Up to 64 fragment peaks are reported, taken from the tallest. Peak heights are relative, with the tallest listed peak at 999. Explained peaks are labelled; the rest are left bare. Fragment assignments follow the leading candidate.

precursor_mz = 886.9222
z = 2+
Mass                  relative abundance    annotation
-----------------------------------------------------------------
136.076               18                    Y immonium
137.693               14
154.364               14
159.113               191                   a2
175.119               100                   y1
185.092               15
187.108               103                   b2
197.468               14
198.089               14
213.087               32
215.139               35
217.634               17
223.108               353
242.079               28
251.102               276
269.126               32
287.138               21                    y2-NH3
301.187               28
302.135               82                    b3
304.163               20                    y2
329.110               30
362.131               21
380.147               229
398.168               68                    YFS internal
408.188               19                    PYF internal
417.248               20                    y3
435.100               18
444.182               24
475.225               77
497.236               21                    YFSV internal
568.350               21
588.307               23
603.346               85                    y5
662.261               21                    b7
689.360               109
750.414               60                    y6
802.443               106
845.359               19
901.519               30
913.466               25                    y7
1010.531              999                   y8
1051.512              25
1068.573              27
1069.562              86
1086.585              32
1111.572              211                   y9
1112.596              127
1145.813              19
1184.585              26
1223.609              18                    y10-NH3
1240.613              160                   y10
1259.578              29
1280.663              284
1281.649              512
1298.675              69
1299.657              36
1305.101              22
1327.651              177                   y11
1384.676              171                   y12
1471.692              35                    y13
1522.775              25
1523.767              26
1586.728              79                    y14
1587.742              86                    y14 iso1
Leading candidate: SVDSGSETPYFSVLER, probability 99%
Elemental formula: C77H117N19O29
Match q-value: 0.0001
Protein match: Zinc finger FYVE domain-containing protein 26 homolog (LOC113498918, A0A7E5W317)
Location: 886-901
Order taken from the database: S1-V2, S12-V13

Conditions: Organisms in this study: Spodoptera frugiperda and Trichoplusia ni. Experimental condition: strain: High Five; material: cells; extract: tryptic peptides, high pH reversed-phase prefractionated; method: MaxQuant Andromeda peak list, HCD FTMS. Proteins were subjected to digestion with trypsin. Fragments with a clear isotope pattern were recalculated as singly charged ions.